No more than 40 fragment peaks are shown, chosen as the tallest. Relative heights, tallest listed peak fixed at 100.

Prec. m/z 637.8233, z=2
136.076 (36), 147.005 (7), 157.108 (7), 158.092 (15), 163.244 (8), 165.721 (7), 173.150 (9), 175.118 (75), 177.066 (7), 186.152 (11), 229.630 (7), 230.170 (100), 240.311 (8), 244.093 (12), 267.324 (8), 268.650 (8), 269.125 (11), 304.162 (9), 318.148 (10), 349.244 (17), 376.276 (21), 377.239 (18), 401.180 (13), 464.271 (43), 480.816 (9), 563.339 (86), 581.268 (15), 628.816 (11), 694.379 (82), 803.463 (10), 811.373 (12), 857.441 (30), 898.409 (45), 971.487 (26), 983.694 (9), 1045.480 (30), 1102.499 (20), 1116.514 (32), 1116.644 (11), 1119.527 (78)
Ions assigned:
ion	m/z
y1	175.118
y2	304.162
y4	581.268
y6	811.373
y7	898.409
b1	377.239
b2	464.271
b3	563.339
b4	694.379
b5	857.441
b6	971.487
y1-H2O	157.108
y1-NH3	158.092
y3-NH3	401.180
a1	349.244
precursor-H2O²⁺	628.816
internal NE	244.093
internal SVM	318.148
Imm-Y	136.076
cleaved tag	230.170
Proposed sequence: [TMT6plex]-FSVMYNER (99%)
Mods: a TMT 6/10/11-plex tag on the N-terminus; Formula: C54[13C]4H88N13[15N]O16S; Theoretical neutral mass: 1273.6328 Da; Mass error: -0.6 ppm; Explained intensity: 68%; Bonds covered: 7 of 7; Precursor neutral mass: 1273.632 Da

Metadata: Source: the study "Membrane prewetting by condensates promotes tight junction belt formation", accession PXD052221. The specimen is from Canis lupus familiaris. Sample conditions: strain: MDCK-II. The proteins underwent trypsin digestion. The experiment used Orbitrap Fusion Lumos as its mass spectrometer.